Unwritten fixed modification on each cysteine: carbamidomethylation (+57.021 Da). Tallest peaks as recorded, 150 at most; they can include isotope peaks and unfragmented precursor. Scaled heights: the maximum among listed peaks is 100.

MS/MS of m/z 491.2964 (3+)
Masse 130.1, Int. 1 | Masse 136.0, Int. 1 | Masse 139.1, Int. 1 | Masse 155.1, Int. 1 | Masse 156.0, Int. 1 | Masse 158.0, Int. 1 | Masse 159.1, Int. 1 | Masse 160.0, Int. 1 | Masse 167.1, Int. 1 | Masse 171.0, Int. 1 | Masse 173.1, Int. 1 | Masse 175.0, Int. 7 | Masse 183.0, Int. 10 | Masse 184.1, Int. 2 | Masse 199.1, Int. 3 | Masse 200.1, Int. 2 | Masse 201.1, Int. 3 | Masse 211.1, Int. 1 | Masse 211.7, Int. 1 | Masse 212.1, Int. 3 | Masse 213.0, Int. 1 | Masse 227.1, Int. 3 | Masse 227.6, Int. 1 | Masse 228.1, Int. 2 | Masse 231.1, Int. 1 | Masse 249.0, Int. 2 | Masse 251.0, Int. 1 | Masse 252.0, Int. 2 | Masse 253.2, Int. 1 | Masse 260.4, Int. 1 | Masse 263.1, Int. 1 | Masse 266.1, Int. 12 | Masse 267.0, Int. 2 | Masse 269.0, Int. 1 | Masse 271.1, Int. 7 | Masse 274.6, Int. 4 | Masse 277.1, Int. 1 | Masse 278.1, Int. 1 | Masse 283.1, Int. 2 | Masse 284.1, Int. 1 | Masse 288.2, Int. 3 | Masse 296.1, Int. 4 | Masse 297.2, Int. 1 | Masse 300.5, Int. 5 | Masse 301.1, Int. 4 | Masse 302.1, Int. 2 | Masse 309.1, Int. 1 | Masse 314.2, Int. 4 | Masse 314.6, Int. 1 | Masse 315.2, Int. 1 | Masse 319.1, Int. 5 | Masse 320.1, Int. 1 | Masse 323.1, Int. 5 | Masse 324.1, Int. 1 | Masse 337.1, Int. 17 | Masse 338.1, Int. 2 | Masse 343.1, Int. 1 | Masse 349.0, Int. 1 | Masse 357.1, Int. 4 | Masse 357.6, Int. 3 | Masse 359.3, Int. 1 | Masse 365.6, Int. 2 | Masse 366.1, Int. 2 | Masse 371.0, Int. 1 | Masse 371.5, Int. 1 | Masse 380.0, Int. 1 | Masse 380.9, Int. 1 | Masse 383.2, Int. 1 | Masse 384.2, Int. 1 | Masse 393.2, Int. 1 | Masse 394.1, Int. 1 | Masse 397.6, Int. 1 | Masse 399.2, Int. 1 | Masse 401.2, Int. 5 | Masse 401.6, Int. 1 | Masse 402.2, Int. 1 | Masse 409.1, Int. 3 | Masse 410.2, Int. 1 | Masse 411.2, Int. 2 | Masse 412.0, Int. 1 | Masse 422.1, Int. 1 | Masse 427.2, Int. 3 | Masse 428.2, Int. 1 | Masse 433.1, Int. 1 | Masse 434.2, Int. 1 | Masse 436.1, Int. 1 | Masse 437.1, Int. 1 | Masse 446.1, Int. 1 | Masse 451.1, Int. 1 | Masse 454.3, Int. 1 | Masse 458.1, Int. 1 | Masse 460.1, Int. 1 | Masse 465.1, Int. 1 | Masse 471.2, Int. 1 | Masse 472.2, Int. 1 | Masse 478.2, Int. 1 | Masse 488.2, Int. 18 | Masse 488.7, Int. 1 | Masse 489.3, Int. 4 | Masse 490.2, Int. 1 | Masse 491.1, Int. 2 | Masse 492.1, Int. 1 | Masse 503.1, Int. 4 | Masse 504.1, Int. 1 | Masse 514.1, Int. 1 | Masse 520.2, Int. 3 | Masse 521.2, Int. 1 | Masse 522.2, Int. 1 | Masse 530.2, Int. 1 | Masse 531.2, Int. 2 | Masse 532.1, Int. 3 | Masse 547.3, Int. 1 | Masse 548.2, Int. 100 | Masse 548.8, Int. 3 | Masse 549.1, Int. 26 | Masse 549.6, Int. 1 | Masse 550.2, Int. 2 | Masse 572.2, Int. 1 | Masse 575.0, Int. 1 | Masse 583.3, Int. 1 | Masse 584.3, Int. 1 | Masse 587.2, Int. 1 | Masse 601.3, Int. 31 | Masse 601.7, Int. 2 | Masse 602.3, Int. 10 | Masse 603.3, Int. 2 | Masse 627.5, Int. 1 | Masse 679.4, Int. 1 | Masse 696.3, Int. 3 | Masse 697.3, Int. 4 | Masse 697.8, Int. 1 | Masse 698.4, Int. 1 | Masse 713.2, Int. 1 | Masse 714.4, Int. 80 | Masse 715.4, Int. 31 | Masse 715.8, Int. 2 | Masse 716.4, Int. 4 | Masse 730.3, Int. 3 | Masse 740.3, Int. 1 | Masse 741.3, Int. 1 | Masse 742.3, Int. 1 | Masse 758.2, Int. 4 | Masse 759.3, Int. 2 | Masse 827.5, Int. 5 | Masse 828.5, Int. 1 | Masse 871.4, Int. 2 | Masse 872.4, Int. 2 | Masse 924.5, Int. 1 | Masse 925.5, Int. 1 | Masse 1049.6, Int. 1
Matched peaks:
175.0 y1+
201.1 y3++
249.0 b2-NH3+
266.1 b2+
271.1 y2-NH3+
274.6 b5++
288.2 y2+
301.1 y5++
319.1 b3-H2O+
323.1 b6++
337.1 b3+
357.6 y6++
401.2 y3+
488.2 y4+
531.2 b5-NH3+
548.2 b5+
601.3 y5+
697.3 y6-NH3+
714.4 y6+
715.4 y6+ isotope
758.2 b7+
759.3 b7+ isotope
827.5 y7+
828.5 y7+ isotope
Candidate sequences:
1. HQAPNPILISILR	very high
Intensity explained: 61%
Backbone bonds with an ion: 10 of 12
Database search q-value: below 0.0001
Protein match: Thioesterase (Tery_1343, Q116B6)
Residues: 137-149
Measured neutral mass: 1470.867 Da

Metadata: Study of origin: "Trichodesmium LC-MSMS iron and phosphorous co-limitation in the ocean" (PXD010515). The sample was sourced from Trichodesmium erythraeum IMS101. Peptides were produced with trypsin as the protease. The peptides were measured on Orbitrap Fusion. Expect fragment mass errors of up to 0.5 m/z.